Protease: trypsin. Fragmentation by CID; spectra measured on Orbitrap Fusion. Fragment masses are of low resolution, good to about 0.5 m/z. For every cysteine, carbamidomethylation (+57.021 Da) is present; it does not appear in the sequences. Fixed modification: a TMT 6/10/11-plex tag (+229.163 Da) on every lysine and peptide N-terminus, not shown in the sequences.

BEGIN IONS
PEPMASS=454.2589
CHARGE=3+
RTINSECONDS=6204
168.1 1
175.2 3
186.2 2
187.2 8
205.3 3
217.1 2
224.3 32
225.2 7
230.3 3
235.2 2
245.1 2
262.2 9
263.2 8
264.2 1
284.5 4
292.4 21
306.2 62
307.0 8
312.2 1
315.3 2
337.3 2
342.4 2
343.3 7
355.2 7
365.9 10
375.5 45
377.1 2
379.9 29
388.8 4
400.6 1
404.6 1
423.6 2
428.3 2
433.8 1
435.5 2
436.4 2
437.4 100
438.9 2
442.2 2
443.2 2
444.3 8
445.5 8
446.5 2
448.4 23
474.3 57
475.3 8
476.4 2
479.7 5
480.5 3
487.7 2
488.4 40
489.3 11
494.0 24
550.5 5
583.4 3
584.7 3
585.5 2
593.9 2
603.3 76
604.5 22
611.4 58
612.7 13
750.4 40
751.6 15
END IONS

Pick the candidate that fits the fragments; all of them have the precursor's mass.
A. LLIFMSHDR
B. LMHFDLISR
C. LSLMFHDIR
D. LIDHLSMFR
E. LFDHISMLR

Candidate B: LMHFDLISR. Matched b and y ion counts: 3 for A, 17 for B, 4 for C, 3 for D and 5 for E.

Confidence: confident, 99%
Identified fragments:
  175.2 y(1)
  262.2 y(2)
  488.4 y(4)
  603.3 y(5)
  750.4 y(6)
  375.5 y(6)^2
  444.3 y(7)^2
  343.3 b(1)
  474.3 b(2)
  611.4 b(3)
  306.2 b(3)^2
  379.9 b(4)^2
  437.4 b(5)^2
  494.0 b(6)^2
  550.5 b(7)^2
  583.4 a(3)
  448.4 precursor-18^3
  475.3 b(2) 13C
  489.3 y(4) 13C
  604.5 y(5) 13C
  751.6 y(6) 13C